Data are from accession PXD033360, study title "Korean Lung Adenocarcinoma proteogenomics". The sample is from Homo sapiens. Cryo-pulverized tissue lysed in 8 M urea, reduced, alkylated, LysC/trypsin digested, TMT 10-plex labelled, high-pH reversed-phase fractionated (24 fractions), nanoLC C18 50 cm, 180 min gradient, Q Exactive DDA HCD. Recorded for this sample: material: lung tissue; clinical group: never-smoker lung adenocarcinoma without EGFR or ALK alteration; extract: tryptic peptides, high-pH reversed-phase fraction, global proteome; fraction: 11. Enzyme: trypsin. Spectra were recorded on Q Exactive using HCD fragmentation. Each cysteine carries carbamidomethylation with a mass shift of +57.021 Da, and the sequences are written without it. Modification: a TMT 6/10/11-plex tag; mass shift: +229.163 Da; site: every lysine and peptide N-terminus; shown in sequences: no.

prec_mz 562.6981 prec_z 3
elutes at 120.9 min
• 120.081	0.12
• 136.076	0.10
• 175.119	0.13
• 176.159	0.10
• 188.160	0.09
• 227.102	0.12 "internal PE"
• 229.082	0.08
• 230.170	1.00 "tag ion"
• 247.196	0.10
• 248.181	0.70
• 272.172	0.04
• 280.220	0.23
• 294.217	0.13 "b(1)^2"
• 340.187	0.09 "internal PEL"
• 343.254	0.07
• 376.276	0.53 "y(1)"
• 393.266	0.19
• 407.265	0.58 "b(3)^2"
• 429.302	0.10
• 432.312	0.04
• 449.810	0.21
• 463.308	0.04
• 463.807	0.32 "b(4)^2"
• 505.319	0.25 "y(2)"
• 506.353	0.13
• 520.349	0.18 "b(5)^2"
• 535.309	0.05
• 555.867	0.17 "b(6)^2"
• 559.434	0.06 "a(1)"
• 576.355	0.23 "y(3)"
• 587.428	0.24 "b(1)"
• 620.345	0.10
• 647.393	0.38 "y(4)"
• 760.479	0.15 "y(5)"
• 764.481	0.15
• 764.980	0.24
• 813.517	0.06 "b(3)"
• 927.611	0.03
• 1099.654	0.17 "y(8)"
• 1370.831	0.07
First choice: KPELIAAEK
Posterior probability: 99%
Modifications: only the fixed ones | Precursor mass error: +1.7 ppm | Explained intensity: 60% | Protein match: CD2-associated protein (CD2AP, Q9Y5K6) | Termini: one end was not made by the enzyme